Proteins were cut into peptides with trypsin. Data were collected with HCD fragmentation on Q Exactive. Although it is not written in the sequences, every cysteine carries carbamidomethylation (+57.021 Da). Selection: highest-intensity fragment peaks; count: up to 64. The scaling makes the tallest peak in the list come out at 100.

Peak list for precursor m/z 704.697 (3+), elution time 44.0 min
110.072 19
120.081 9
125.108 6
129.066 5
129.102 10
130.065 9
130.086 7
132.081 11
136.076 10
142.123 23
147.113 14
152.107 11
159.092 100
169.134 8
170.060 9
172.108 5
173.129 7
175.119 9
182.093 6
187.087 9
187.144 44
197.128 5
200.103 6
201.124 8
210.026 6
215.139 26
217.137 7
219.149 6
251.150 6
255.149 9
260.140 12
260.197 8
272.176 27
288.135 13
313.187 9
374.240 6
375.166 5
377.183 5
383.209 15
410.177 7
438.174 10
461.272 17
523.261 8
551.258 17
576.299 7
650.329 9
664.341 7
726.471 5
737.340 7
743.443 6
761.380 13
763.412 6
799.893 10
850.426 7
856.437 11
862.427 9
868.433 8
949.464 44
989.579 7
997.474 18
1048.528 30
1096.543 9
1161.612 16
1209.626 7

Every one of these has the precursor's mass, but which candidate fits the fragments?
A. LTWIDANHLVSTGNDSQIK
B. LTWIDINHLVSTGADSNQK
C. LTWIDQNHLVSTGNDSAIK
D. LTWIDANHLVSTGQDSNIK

The answer is D, LTWIDANHLVSTGQDSNIK.

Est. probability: 99%
Fragment ions:
110.072	immonium H
129.102	y1-H2O
130.086	y1-NH3
147.113	y1
159.092	immonium W
187.144	a2
197.128	b2-H2O
215.139	b2
251.150	internal-HL
260.140	internal-TW-CO
260.197	y2
288.135	internal-TW
374.240	y3
383.209	b3-H2O
438.174	internal-DANH
461.272	y4
576.299	y5
761.380	y7
799.893	y15^2
856.437	y16^2
862.427	y8
949.464	y9
1048.528	y10
1161.612	y11